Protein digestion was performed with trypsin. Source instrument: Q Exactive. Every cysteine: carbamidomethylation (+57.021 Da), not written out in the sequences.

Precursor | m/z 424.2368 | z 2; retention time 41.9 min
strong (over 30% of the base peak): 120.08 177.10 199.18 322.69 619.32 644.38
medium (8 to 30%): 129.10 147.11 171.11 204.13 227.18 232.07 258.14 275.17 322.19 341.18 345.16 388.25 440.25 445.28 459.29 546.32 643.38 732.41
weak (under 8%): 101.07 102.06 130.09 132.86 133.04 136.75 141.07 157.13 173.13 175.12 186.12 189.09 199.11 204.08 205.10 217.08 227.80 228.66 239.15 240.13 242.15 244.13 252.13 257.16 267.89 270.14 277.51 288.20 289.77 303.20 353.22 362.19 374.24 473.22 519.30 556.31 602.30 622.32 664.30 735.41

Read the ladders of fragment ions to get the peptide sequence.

The precursor ion at m/z 424.2368 carries charge 2+, so its neutral mass is 846.459 Da.

y series, read from the C-terminus, beginning at water plus a proton (19.018):
y1 147.11: +128.09 = K
y2 204.13: +57.02 = G
y3 303.20: +99.07 = V
y4 374.24: +71.04 = A
y5 445.28: +71.04 = A
y6 546.32: +101.04 = T
y7 643.38: +97.06 = P
Taking the last y ion from MH+ leaves 204.09 = a gap, perhaps F + G

Sequence with mass gaps: <204.09>PTAAVGK.

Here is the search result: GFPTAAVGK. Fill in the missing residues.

204.09: GF, 204.090 by calculation
The whole peptide comes to 846.460 Da, against 846.459 measured.

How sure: 0.99
Fragment annotation:
imm(F) 120.08
y1-H2O 129.10
y1-NH3 130.09
y1 147.11
a2 177.10
y2-H2O 186.12
y2 204.13
b2 205.10
internal-AAV 242.15
internal-TAA 244.13
internal-PTA-H2O 252.13
internal-PTA 270.14
y3 303.20
y7++ 322.19
internal-PTAA 341.18
y4 374.24
internal-PTAAV 440.25
y5 445.28
y6 546.32
y7 643.38
Likely co-fragmented peptide: LICALQK, 2+, precursor 423.25. Ions: b2 227.18, y2 275.17, y3 388.25, y4 459.29, y5 619.32, y6 732.41